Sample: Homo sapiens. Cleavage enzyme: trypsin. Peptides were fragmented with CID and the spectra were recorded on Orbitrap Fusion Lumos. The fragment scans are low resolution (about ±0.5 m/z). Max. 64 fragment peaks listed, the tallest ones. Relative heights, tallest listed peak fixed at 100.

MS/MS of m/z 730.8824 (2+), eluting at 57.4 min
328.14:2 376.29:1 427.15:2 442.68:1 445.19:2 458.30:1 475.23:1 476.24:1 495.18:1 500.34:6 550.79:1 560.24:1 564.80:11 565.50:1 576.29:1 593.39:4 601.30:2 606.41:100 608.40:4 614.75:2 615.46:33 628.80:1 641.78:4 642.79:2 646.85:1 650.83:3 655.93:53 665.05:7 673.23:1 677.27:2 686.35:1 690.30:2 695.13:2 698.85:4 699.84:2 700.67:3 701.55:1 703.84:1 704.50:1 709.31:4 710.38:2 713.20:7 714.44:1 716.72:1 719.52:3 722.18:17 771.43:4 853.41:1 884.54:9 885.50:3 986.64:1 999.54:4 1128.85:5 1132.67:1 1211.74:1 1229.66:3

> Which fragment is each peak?
| m/z | ion |
|---|---|
| 500.34 | b6++ |
| 564.80 | b7++ |
| 606.41 | b8-H2O++ |
| 608.40 | b3 |
| 615.46 | b8++ |
| 655.93 | b9-H2O++ |
| 665.05 | b9++ |
| 722.18 | precursor-H2O++ |
| 771.43 | b4 |
| 884.54 | b5 |
| 885.50 | b5 isotope |
| 999.54 | b6 |
| 1229.66 | b8 |

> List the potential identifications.
(tmt)-HQLYIDETVN
Conf.: 99%

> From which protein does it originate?
Fibrinogen beta chain (FGB, P02675), residues 179 to 188.

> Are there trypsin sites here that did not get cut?
Missed cleavages: none.